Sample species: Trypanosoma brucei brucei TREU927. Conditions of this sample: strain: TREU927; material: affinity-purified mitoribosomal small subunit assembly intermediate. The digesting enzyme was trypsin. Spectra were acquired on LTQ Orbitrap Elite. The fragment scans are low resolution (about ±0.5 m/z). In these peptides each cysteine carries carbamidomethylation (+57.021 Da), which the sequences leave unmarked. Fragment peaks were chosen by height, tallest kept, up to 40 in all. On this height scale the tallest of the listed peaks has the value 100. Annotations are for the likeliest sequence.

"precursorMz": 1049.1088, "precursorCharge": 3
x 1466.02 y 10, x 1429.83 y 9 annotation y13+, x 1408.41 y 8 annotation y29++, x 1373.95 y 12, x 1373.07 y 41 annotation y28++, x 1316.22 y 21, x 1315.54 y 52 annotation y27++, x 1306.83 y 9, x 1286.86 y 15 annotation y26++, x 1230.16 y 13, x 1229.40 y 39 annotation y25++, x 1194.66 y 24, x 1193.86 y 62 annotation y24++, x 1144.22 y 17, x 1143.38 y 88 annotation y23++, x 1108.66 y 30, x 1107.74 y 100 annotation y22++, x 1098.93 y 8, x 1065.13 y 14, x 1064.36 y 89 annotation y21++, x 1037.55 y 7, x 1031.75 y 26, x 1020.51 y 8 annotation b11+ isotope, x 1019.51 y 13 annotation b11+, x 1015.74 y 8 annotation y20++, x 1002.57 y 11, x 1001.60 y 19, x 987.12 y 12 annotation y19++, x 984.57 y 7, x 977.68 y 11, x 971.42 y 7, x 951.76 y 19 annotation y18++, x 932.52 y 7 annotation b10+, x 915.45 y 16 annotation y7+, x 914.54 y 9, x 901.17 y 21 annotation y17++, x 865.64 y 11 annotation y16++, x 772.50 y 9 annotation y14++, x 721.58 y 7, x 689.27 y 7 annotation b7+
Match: SENAN[Deamidated]GDATASPGATAGENPASSGDWASHMQR - 0.25; else SENANGDATASPGATAGEN[Deamidated]PASSGDWASHMQR - 0.20
The peaks do not settle the modification site.
Precursor neutral mass: 3144.305 Da